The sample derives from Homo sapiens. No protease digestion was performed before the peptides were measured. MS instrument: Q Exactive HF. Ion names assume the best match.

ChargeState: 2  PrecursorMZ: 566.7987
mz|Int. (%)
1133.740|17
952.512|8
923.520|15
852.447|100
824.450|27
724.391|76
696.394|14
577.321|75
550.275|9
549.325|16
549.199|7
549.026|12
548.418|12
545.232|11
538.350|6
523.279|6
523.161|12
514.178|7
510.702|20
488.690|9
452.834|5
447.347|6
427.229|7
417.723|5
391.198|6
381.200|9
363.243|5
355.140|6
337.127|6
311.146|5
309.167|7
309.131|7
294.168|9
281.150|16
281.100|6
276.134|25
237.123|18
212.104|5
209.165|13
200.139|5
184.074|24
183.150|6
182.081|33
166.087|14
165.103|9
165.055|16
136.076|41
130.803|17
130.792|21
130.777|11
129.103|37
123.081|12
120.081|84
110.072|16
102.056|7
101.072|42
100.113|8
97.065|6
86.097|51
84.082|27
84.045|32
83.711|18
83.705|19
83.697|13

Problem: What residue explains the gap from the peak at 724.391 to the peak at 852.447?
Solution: A residue mass of 128.059, that of glutamine (Q), matches the observed gap of 128.056.

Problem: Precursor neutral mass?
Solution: 1131.583 Da, i.e. (m/z − 1.00728) × 2.

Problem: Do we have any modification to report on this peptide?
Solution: No modifications to list.

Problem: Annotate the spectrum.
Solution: b7 (852.447) | imm F (120.081) | b6 (724.391) | b5 (577.321) | imm Q (101.072) | imm Y (136.076) | y1 (182.081) | imm Q-17 (84.045) | a7 (824.450) | y2 (281.150) | imm H (110.072) | a5 (549.325) | a6 (696.394) | b2 (294.168) | b3 (381.200) | y3-18 (391.198) | b7-18^2 (417.723)

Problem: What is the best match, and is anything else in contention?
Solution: RHSPVFQVY
Reliability: 0.99

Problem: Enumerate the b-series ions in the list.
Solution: b2, b3, b5, b6 and b7.